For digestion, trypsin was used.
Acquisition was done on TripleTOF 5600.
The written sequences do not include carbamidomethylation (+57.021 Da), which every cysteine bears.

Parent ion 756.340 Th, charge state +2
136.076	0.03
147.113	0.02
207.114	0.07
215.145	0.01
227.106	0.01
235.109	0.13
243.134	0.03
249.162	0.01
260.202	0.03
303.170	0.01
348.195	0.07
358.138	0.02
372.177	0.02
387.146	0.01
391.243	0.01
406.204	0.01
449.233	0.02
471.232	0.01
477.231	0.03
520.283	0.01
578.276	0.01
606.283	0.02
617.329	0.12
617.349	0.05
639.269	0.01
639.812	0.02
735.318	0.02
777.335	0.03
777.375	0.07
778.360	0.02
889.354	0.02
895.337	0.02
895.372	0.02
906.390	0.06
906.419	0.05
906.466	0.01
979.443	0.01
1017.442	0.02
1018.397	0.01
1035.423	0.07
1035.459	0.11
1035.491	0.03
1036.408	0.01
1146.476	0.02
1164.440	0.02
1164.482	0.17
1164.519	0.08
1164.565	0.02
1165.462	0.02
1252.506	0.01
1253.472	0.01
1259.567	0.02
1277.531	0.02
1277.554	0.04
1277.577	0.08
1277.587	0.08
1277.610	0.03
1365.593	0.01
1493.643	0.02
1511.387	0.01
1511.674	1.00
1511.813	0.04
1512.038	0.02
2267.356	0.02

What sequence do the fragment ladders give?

The 2+ precursor at m/z 756.340 corresponds to a neutral mass of 1510.665 Da.

Beginning at water plus a proton (19.018), read the y ions from the C-terminus:
y1 147.113: +128.095 = K
y2 260.202: +113.089 = L/I
y3 391.243: +131.041 = M
y4 520.283: +129.040 = E
y5 617.329: +97.046 = P
y6 777.375: +160.046 = C(+57.02)
y7 906.419: +129.044 = E
y8 1035.459: +129.040 = E
y9 1164.482: +129.023 = E
y10 1277.577: +113.095 = L/I
Gap from the last y ion to MH+: 234.10 = perhaps A + Y, or F + S, or H + P (order unknown)

Take a proton (1.007) as the start and read the b series from the N-terminus:
b2 235.109: +234.102 = perhaps A + Y, or F + S, or H + P (order unknown)
b3 348.195: +113.086 = L/I
b4 477.231: +129.036 = E
b5 606.283: +129.052 = E
b6 735.318: +129.035 = E
b7 895.337: +160.019 = C(+57.02)

From these steps alone: [gap 234.102]LEEECPEMLK. Each L may be isoleucine.

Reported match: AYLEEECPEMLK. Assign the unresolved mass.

AY weighs 234.100, for the gap of 234.102.
The whole peptide comes to 1510.668 Da, against 1510.665 measured.

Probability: 0.99
Peak annotations: y1 (147.113), y2 (260.202), y3 (391.243), y4 (520.283), y5 (617.329), y6 (777.375), y7 (906.419), y8 (1035.459), y9 (1164.482), y10 (1277.577), b2 (235.109), b3 (348.195), b4 (477.231), b5 (606.283), b6 (735.318), b7 (895.337), b10 (1252.506), b11 (1365.593), y8-H2O (1017.442), y9-H2O (1146.476), y10-H2O (1259.567), a2 (207.114), int(LEE) (372.177), int(PEML) (471.232), immonium Y (136.076)